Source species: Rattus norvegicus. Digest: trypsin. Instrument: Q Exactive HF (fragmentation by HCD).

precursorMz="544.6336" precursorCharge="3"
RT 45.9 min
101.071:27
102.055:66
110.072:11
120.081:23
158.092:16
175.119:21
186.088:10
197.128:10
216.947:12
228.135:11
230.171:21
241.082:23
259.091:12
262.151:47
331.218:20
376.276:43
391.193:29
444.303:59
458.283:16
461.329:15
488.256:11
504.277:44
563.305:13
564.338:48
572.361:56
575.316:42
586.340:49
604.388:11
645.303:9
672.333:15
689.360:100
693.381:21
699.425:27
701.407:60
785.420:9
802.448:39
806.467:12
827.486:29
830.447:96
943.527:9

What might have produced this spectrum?
(tmt)-TLQEEINALESR
Match probability: 99%

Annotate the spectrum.
immonium Q 101.071
immonium E 102.055
y1-NH3 158.092
y1 175.119
int. NA 186.088
int. IN 228.135
tag ion 230.171
int. EE-H2O 241.082
int. EE 259.091
y2 262.151
b1 331.218
y3 391.193
b2 444.303
y4 504.277
b3 572.361
y5 575.316
y6-NH3 672.333
y6 689.360
b4 701.407
y7-NH3 785.420
y7 802.448
b5 830.447
b6 943.527

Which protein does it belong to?
Prefoldin subunit 4 (Pfdn4, M0R5N4), residues 133 to 144; number of other genes with the same peptide: 1.

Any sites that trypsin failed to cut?
The peptide contains none.